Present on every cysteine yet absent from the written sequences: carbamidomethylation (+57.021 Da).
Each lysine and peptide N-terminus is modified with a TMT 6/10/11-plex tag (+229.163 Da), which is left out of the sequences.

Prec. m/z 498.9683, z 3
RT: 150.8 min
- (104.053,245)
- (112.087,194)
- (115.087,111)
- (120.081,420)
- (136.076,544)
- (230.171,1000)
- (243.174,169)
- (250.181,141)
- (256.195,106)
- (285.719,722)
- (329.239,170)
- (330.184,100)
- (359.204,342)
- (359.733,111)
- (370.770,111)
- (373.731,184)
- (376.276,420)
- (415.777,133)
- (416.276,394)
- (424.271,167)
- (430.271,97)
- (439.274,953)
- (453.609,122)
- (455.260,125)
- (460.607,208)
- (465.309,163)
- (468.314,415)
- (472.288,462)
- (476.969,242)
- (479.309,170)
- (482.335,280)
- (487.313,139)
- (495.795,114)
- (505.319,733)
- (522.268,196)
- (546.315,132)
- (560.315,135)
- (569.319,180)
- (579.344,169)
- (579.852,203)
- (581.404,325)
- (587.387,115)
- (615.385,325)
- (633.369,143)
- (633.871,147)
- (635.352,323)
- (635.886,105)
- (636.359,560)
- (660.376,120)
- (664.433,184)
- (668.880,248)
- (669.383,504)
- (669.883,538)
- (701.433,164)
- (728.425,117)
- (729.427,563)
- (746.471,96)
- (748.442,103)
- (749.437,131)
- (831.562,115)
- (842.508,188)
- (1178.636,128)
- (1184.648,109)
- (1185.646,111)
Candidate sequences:
* VRFNLMEK [0.99]
Mods: only the fixed ones
Cleavages seen: 6 of 7
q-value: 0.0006
Precursor neutral mass: 1493.883 Da
Fragment matches: tag ion 230.171, y2 505.319, b4-NH3 729.427, y3 636.359, y1 376.276, immonium F 120.081, b2-NH3 468.314, b3-NH3 615.385, immonium M 104.053, immonium R-NH3 112.087, b5-NH3 842.508, b4^2 373.731, b1 329.239, b2^2 243.174, y2-H2O 487.313, b7^2 560.315, y4 749.437, b6^2 495.795, b5^2 430.271

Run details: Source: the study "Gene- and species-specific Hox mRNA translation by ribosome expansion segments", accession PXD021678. The sample comes from Mus musculus. The sample: strain: C3H/10T1/2; material: cell lysate; extract: 4xS1m aptamer RNA pulldown, RNase A eluate. Enzyme used for proteolysis: trypsin. Fragment spectra were generated by HCD and measured on LTQ Orbitrap Elite.